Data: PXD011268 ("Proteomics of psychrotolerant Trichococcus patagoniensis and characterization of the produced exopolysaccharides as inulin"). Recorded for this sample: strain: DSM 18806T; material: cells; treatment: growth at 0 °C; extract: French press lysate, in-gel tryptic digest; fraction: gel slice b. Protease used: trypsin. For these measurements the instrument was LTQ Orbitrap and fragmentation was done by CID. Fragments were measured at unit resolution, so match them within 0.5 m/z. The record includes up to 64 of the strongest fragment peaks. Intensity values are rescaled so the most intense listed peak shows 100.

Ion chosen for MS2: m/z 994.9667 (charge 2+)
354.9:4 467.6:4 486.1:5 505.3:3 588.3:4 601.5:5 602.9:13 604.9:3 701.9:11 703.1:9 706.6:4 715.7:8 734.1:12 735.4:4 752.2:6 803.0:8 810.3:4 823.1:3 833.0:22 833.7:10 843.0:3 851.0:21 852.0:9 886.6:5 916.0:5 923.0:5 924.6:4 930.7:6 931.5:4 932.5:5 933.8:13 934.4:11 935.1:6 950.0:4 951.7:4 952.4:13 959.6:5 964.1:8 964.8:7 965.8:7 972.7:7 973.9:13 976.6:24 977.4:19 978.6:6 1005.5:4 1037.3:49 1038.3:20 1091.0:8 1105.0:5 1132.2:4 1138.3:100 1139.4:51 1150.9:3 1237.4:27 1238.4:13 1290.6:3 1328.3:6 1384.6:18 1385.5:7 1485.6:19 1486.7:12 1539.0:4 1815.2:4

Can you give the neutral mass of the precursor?
Take the m/z, subtract 1.00728, multiply what remains by 2, and you get 1987.919 Da.

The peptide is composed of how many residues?
Length: 17 residues.

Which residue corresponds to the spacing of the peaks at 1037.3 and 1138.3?
The observed gap, 101.0, agrees with the residue mass of threonine (T), 101.0.

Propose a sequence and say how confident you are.
EGMSVTFVTPNEMDYLR
Confidence: confident, 99%

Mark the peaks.
486.1 b5-H2O; 604.9 b6; 734.1 b7-H2O; 752.2 b7; 934.4 b9-H2O; 952.4 b9; 1037.3 y8; 1038.3 y8 isotope; 1138.3 y9; 1139.4 y9 isotope; 1237.4 y10; 1238.4 y10 isotope; 1384.6 y11; 1385.5 y11 isotope; 1485.6 y12; 1486.7 y12 isotope

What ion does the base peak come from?
The annotation at m/z 1138.3 is y9, which stands for the last 9 residues (TPNEMDYLR), charge 1+.

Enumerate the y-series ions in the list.
y8, y9, y10, y11 and y12.

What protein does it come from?
DEAD-box ATP-dependent RNA helicase CshA (cshA, A0A2T5IF61), residues 336 to 352.